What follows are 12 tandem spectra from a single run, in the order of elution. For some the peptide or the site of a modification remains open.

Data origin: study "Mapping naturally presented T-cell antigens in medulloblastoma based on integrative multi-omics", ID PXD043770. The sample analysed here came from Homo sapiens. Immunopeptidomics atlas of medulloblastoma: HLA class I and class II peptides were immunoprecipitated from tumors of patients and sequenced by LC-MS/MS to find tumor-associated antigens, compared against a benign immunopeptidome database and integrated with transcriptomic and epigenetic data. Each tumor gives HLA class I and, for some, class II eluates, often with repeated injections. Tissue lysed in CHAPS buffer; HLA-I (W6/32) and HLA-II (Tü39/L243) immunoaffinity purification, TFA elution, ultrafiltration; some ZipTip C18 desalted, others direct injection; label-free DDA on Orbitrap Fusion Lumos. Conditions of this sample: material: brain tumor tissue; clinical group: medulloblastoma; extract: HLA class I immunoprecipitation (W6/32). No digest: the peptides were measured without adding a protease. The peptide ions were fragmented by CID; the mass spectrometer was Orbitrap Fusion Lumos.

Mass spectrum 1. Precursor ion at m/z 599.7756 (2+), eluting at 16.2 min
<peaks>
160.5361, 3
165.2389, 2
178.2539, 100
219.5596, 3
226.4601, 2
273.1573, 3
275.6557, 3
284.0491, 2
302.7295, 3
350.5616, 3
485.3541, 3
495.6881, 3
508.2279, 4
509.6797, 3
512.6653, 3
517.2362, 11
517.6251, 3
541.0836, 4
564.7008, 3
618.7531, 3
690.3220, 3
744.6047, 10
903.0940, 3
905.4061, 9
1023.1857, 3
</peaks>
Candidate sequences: not identified

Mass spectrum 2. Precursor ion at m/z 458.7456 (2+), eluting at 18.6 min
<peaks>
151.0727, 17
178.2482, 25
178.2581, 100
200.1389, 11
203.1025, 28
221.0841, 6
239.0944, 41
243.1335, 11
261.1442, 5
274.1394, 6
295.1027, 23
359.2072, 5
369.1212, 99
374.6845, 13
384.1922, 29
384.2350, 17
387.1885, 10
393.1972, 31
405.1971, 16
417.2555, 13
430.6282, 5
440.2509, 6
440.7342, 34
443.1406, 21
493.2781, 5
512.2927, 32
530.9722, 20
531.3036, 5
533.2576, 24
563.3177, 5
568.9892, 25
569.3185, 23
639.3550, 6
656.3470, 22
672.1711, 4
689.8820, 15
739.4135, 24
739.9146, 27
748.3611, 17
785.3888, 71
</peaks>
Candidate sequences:
1. RQVQGSEI [0.85]
2. none of these [0.15]
Bond coverage: 5 of 7 | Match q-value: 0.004 | Stretches of unproven order: R1-V3
Peak labels: y2 261.1442 | y4 405.1971 | y5 533.2576 | b3 384.2350 | b4 512.2927 | b5 569.3185 | b6 656.3470 | b7 785.3888 | b7(2+) 393.1972 | y2-H2O 243.1335 | y4-H2O 387.1885 | b7-H2O(2+) 384.1922

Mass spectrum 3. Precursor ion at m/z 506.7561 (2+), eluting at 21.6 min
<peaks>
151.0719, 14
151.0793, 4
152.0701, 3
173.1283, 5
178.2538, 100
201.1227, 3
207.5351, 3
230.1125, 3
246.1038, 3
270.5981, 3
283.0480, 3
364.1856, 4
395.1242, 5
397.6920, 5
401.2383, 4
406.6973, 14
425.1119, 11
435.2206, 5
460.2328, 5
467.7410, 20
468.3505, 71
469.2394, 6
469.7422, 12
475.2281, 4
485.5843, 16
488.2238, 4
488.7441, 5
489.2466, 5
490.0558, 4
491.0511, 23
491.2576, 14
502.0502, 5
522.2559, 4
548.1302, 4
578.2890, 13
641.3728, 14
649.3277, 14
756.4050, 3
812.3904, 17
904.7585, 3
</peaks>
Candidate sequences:
1. SLYASGRTTG [0.99]
Bond coverage: 5 of 9 | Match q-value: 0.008 | Stretches of unproven order: S1-L2, G6-T9
Peak labels: y5 491.2576 | y6 578.2890 | y7 649.3277 | y8 812.3904 | y8(2+) 406.6973 | b2 201.1227 | b3 364.1856 | b4 435.2206 | b5 522.2559 | b9(2+) 469.2394 | y8-H2O(2+) 397.6920 | b9-H2O(2+) 460.2328 | a2 173.1283

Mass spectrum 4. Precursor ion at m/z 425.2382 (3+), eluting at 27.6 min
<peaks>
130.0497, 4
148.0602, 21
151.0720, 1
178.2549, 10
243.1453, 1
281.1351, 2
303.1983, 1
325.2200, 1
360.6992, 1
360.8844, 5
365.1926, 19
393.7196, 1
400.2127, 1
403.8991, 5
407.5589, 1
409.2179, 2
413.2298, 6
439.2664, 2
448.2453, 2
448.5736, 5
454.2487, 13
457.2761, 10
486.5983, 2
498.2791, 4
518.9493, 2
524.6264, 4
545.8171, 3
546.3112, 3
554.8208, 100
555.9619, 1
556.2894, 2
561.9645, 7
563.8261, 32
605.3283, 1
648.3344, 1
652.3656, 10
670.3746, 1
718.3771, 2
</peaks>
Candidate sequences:
1. KNTLPTKETIE [0.90]
Bond coverage: 3 of 10 | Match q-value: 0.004 | Stretches of unproven order: K1-N2, T3-L4, P5-I10
Peak labels: y1 148.0602 | y7(2+) 409.2179 | b2 243.1453 | b4 457.2761 | b10(2+) 563.8261 | y1-H2O 130.0497 | y7-H2O(2+) 400.2127 | b4-H2O 439.2664 | b8-NH3(2+) 448.2453 | b9-H2O(2+) 498.2791 | b10-H2O(2+) 554.8208 | internal PTKETI 670.3746

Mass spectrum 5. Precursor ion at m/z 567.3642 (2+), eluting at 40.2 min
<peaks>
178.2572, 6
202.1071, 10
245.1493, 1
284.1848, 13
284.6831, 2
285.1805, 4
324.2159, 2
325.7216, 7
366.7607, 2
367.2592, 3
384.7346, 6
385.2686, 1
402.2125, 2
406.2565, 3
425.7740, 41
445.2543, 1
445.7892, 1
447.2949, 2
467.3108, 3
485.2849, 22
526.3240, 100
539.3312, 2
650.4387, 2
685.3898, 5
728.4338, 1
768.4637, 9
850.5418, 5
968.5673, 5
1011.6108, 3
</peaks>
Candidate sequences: no peptide assigned

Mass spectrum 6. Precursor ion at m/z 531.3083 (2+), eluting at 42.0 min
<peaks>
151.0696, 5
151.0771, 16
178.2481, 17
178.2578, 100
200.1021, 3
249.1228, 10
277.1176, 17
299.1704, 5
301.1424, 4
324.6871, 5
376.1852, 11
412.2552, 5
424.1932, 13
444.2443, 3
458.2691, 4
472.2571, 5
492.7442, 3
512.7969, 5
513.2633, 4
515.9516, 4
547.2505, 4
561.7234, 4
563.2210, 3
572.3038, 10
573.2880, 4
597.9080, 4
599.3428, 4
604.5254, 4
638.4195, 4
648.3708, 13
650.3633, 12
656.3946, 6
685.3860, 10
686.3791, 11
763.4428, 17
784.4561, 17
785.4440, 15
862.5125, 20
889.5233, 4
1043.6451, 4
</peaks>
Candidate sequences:
1. AQVIILNHPG [0.99]
Bond coverage: 5 of 9 | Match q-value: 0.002 | Stretches of unproven order: A1-Q2, N7-H8, P9-G10
Peak labels: y4 424.1932 | y6 650.3633 | y7 763.4428 | y8 862.5125 | b2 200.1021 | b3 299.1704 | b4 412.2552 | b6 638.4195 | b8 889.5233

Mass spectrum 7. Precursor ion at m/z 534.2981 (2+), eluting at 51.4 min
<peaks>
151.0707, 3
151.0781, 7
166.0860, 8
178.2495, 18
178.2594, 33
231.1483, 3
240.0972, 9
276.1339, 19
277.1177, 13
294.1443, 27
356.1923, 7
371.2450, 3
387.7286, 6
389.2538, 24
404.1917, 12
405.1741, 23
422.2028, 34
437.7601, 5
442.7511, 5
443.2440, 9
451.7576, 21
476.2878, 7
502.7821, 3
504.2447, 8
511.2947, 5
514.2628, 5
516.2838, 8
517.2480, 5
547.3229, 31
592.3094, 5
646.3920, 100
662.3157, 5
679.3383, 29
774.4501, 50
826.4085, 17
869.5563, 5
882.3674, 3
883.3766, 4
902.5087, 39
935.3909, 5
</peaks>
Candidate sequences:
1. KIFSAVQQF [0.99]
Bond coverage: 7 of 8 | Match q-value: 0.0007 | Stretches of unproven order: K1-I2
Peak labels: y1 166.0860 | y2 294.1443 | y3 422.2028 | y5 592.3094 | y6 679.3383 | y7 826.4085 | b3 389.2538 | b4 476.2878 | b5 547.3229 | b6 646.3920 | b7 774.4501 | b7(2+) 387.7286 | b8 902.5087 | b8(2+) 451.7576 | y2-H2O 276.1339 | y2-NH3 277.1177 | y3-H2O 404.1917 | y3-NH3 405.1741 | y4-NH3 504.2447 | y6-NH3 662.3157 | b3-H2O 371.2450 | b8-H2O(2+) 442.7511 | b8-NH3(2+) 443.2440 | internal VQQ 356.1923

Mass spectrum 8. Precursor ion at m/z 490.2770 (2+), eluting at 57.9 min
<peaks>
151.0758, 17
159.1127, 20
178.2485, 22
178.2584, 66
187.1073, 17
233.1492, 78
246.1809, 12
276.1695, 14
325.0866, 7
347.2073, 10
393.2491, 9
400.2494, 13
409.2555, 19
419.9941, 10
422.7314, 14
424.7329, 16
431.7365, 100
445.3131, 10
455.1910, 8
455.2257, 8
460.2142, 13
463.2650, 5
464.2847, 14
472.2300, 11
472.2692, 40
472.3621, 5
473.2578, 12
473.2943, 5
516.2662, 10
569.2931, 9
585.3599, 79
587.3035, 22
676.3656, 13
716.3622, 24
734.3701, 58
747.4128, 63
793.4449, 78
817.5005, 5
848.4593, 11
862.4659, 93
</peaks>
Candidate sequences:
1. SVTDLAFKV [0.99]
Bond coverage: 5 of 8 | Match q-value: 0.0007 | Stretches of unproven order: S1-V2, T3-L5
Peak labels: y2 246.1809 | y3 393.2491 | y4 464.2847 | y7 793.4449 | b2 187.1073 | b5 516.2662 | b6 587.3035 | b7 734.3701 | b8 862.4659 | b8(2+) 431.7365 | b6-H2O 569.2931 | b7-H2O 716.3622 | b8-H2O(2+) 422.7314 | a2 159.1127 | internal FK 276.1695 | internal AFK 347.2073

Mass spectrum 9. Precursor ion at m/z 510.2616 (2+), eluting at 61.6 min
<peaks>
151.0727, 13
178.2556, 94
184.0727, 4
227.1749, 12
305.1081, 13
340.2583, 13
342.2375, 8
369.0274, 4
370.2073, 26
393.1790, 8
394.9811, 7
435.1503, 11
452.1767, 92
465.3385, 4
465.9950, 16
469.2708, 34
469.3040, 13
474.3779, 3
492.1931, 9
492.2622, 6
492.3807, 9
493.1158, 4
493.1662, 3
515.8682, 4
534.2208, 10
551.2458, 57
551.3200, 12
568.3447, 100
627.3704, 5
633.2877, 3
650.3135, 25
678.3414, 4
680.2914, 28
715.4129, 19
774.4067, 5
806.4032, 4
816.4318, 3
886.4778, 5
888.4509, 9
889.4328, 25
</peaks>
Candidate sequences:
1. NVGVVVFGND [0.99]
Bond coverage: 6 of 9 | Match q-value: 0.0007 | Stretches of unproven order: N1-V2, G3-V4, G8-N9
Peak labels: y3 305.1081 | y4 452.1767 | y5 551.2458 | y6 650.3135 | y8 806.4032 | b4 370.2073 | b6 568.3447 | b7 715.4129 | b9 886.4778 | y4-NH3 435.1503 | y5-NH3 534.2208 | y6-NH3 633.2877 | y9-NH3 888.4509 | b6-NH3 551.3200
Probably mixed in: ILLEGTM(+15.99)NL, 2+, precursor 510.28. Ions: b2 227.1749 | b3 340.2583 | y3 393.1790 | b4 469.3040 | b6 627.3704 | y6 680.2914 | b7 774.4067

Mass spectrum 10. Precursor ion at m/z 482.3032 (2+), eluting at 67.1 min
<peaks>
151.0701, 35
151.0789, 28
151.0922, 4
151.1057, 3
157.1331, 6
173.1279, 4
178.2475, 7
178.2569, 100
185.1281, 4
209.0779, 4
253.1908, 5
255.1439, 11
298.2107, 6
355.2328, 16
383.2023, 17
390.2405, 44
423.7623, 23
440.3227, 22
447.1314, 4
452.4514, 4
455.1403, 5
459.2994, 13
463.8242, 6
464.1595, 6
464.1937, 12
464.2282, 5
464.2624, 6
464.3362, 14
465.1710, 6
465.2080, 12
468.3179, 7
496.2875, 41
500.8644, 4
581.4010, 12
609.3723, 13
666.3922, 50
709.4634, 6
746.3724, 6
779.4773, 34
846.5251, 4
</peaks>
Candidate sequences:
1. ALLGILQHV [0.99]
Bond coverage: 7 of 8 | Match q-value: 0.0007 | Stretches of unproven order: A1-L2
Peak labels: y2 255.1439 | y3 383.2023 | y4 496.2875 | y5 609.3723 | y6 666.3922 | y7 779.4773 | y7(2+) 390.2405 | b2 185.1281 | b3 298.2107 | b4 355.2328 | b5 468.3179 | b6 581.4010 | b7 709.4634 | b8 846.5251 | b8(2+) 423.7623 | a2 157.1331 | a5 440.3227

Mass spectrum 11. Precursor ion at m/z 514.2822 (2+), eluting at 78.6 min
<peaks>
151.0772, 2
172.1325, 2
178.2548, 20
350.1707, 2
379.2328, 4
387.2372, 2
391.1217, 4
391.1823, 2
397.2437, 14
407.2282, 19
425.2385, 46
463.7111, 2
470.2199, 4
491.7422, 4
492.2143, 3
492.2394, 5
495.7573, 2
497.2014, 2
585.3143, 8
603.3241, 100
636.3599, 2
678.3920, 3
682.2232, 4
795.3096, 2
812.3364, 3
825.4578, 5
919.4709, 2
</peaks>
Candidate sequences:
1. (-17.03)-QLSLPRFPS [0.90]
Bond coverage: 3 of 8 | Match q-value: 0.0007 | Stretches of unproven order: Q1-L4, P5-R6, P8-S9
Peak labels: y3 350.1707 | y5 603.3241 | b4 425.2385 | b6 678.3920 | b7 825.4578 | y5-H2O 585.3143 | b4-H2O 407.2282 | a4 397.2437

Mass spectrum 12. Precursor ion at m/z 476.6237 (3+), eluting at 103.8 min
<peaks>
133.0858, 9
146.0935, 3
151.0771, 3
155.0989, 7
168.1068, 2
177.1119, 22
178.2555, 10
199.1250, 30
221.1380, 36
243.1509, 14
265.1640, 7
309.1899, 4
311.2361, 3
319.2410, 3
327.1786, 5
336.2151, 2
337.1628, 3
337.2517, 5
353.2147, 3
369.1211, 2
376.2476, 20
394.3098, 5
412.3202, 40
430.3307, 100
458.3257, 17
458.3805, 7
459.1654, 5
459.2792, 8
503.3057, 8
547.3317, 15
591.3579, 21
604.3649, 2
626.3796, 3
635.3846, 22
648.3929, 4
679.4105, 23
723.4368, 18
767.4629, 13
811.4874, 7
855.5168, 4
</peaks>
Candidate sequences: none found